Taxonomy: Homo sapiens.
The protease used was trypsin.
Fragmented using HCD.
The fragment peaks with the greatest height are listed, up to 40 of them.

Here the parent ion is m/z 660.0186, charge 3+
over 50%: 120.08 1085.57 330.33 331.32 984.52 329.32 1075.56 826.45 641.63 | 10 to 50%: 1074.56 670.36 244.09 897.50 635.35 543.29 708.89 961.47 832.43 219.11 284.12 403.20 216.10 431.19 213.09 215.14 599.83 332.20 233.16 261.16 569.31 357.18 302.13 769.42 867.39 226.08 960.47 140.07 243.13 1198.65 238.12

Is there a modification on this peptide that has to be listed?
Nope.

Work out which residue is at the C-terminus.
The residue is arginine (R).

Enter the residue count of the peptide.
The peptide has 19 residues.

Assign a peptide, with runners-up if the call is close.
- ETAFIFAITSAGVTHSVAR - 0.99

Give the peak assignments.
120.08 -> Imm-F, 1085.57 -> y11, 984.52 -> y10, 826.45 -> y8, 670.36 -> y6, 897.50 -> y9, 635.35 -> y13^2, 543.29 -> y11^2, 708.89 -> y14^2, 219.11 -> int AF, 284.12 -> b3-18, 216.10 -> int SAG, 431.19 -> b4-18, 213.09 -> b2-18, 215.14 -> int IT, 599.83 -> y12^2, 332.20 -> int AFI, 233.16 -> int FI-28, 261.16 -> int FI, 569.31 -> y5, 302.13 -> b3, 769.42 -> y7, 1198.65 -> y12